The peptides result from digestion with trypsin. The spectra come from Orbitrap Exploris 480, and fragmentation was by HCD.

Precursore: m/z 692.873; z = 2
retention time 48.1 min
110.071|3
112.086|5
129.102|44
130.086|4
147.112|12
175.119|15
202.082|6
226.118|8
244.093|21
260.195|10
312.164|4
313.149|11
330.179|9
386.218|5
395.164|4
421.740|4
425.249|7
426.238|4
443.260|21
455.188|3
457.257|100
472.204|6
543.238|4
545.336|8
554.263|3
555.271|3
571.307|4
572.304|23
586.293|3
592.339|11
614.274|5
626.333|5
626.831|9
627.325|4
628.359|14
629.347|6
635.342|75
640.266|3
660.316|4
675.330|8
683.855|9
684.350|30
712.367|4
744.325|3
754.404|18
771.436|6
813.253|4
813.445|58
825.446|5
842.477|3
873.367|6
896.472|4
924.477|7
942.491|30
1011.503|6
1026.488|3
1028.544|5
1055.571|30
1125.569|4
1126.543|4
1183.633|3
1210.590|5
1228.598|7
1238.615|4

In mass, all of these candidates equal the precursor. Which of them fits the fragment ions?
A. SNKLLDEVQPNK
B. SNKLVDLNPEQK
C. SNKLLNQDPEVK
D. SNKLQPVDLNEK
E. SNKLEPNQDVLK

Option E. b and y ions that find a matching peak: 8 for A, 8 for B, 8 for C, 8 for D and 13 for E.

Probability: 0.99
Ion assignments: {"y1": 147.112, "y2": 260.195, "y7": 813.445, "y8": 942.491, "y9": 1055.571, "y10++": 592.339, "b2": 202.082, "b3": 330.179, "b4": 443.260, "b5": 572.304, "b9": 1026.488, "b10": 1125.569, "b11": 1238.615, "y1-H2O": 129.102, "y1-NH3": 130.086, "y4-NH3": 457.257, "y8-H2O": 924.477, "b3-H2O": 312.164, "b3-NH3": 313.149, "b4-H2O": 425.249, "b4-NH3": 426.238, "b5-NH3": 555.271, "precursor-NH3++": 684.350, "int. QD": 244.093, "int. PNQD": 455.188}